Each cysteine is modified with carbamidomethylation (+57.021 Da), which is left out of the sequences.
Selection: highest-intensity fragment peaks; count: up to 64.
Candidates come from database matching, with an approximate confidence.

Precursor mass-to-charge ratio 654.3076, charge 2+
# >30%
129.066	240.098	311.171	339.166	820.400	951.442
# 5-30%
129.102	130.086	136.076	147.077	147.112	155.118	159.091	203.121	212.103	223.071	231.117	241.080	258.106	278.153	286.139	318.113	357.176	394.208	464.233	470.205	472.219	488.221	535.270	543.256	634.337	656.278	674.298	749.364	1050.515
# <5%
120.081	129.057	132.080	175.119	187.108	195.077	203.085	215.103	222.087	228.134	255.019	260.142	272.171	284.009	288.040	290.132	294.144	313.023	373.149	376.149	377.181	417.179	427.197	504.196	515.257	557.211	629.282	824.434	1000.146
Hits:
#1 EQVMADVAWMK (confidence 99%)
PTMs: none
Matched intensity: 73%
Source protein: Trichoplein keratin filament-binding protein (TCHP, Q9BT92)
Stretches of unproven order: E1-Q2
Fragment assignments:
y1-H2O 129.102
y1-NH3 130.086
y1 147.112
immonium W 159.091
DV-CO internal 187.108
MA internal 203.085
VM-CO internal 203.121
DV internal 215.103
QV internal 228.134
VM internal 231.117
b2-H2O 240.098
b2-NH3 241.080
b2 258.106
y2-H2O 260.142
y2 278.153
ADV internal 286.139
MAD internal 318.113
b3-H2O 339.166
b3 357.176
VMAD internal 417.179
y3 464.233
b4-H2O 470.205
DVAW internal 472.219
b4 488.221
y4 535.270
y5 634.337
y6 749.364
y7 820.400
y8 951.442
y9 1050.515

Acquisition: Species sampled: Homo sapiens. Digestion protease: trypsin. Frag. method: HCD.